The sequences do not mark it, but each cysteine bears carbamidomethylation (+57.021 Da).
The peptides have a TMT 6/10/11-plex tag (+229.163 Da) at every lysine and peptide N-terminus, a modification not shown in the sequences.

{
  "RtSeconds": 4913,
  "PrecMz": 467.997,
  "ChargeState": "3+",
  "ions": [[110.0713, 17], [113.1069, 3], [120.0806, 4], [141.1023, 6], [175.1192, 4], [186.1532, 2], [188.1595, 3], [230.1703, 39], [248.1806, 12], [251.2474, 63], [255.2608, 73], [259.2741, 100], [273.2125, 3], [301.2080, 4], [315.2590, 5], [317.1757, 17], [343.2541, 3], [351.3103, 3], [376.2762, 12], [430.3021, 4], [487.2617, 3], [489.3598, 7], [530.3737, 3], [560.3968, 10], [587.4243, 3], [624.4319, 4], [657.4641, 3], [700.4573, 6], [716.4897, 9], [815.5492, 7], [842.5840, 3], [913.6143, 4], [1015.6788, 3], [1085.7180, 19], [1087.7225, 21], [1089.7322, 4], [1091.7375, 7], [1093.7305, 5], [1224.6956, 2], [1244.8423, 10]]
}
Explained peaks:
y1 +K	376.2762
y2 +L	489.3598
y3 +A	560.3968
y5 +GV	716.4897
y6 +V	815.5492
b1 +K	587.4243
b4 +VGV	842.5840
b5 +A	913.6143
tag ion	230.1703
Rank 1: KVGVALK, 90%
PTMs: only the fixed ones; Calculated mass: 1400.9688 Da; Share of listed intensity explained: 19%; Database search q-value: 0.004; Precursor neutral mass: 1400.969 Da; Order taken from the database: G3-V4

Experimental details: Origin (species): Mytilus galloprovincialis. Sample conditions: run type: fraction series; material: gills; mixed conditions: control, solvent control (acetone) and TDCPP 10 µg/L at 7 and 28 days; extract: high pH reversed-phase peptide fraction; fraction: fraction 8. The digesting enzyme was trypsin. Analysis was carried out on LTQ Orbitrap Elite.